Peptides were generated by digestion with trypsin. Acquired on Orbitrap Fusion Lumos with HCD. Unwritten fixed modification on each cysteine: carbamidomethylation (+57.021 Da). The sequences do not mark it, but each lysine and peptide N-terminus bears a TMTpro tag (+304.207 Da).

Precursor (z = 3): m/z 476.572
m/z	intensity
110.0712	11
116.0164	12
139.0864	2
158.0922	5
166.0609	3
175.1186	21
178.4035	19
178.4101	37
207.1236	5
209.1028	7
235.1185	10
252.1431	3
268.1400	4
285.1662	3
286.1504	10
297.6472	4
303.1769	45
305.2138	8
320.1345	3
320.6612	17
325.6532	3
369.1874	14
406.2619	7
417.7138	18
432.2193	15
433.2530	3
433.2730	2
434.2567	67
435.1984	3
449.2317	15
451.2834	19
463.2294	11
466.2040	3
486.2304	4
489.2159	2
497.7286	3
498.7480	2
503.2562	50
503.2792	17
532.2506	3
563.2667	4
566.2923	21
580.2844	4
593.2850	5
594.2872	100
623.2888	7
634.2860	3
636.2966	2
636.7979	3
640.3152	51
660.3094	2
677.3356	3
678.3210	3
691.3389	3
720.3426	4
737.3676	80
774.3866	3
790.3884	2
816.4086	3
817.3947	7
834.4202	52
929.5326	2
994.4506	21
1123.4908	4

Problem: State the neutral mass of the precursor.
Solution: Neutral mass = 3 × (m/z − 1.00728) = 1426.694 Da.

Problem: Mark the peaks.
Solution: {"175.1186": "y_1", "303.1769": "y_2", "432.2193": "y_3", "503.2562": "y_4", "640.3152": "y_5", "320.6612": "y_5²⁺", "737.3676": "y_6", "369.1874": "y_6²⁺", "834.4202": "y_7", "417.7138": "y_7²⁺", "994.4506": "y_8", "497.7286": "y_8²⁺", "434.2567": "b_1", "594.2872": "b_2", "691.3389": "b_3", "463.2294": "b_5²⁺", "498.7480": "b_6²⁺", "563.2667": "b_7²⁺", "158.0922": "y_1-NH3", "285.1662": "y_2-H2O", "286.1504": "y_2-NH3", "486.2304": "y_4-NH3", "623.2888": "y_5-NH3", "720.3426": "y_6-NH3", "816.4086": "y_7-H2O", "817.3947": "y_7-NH3", "489.2159": "y_8-NH3²⁺", "406.2619": "a_1", "566.2923": "a_2", "207.1236": "int. PH-CO", "209.1028": "int. HA", "235.1185": "int. PH", "435.1984": "int. PHAE", "466.2040": "int. HAEQ", "532.2506": "int. PPHAE", "660.3094": "int. PPHAEQ", "110.0712": "imm H", "305.2138": "whole tag"}

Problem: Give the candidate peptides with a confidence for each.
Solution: ECPPHAEQR - 99%

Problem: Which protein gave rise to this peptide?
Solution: COP9 signalosome complex subunit 7b (COPS7B, Q9H9Q2), residues 239 to 247.

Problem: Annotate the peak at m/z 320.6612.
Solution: m/z 320.6612 represents y_5²⁺, namely the last 5 residues (HAEQR), charge 2+.